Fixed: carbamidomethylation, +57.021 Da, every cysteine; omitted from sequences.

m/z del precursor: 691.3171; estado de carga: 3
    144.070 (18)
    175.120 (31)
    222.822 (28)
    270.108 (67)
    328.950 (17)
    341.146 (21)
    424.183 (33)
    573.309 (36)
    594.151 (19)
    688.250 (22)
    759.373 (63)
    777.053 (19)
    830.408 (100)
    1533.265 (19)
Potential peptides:
1. PENTDMPGDATLAADQAQAR	good
Mods: none; Elemental formula: C83H134N26O34S; Share of listed intensity explained: 76%; Source protein: calcium/calmodulin-dependent protein kinase (SMACR_04619, A0A8S9A796); Species: Sordaria macrospora; Neutral mass: 2070.929 Da; Specificity: one end was not made by the enzyme; Stretches of unproven order: P1-N3, T4-M6, P7-L12, A14-D15, Q16-A19
Fragment ions: y8 = 830.408, internal PGD = 270.108, y7 = 759.373, y5 = 573.309, b4-H2O = 424.183, y1 = 175.120, b6 = 688.250, b3 = 341.146

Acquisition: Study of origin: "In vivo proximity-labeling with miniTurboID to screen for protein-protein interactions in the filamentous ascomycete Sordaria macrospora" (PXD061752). This sample is of Sordaria macrospora origin. Proximity labeling (BioID) with a smaller miniTurboID biotin ligase was tested in the filamentous fungus Sordaria macrospora, using the STRIPAK interactor SCI1 as bait. Strains expressing SCI1-TurboID, SCI1-miniTurboID (complementing a sci1 deletion) or free TurboID (control) were grown in three biological replicates, and biotinylated proteins were enriched and identified by label-free LC-MS. Recorded for this sample: material: mycelium, biotin affinity-enriched proteins; medium: Biomalt maize medium. The proteins were cleaved with trypsin. Spectra from Q Exactive HF. Peaks come from MaxQuant's processed lists, in which most multiply charged fragments are given as 1+.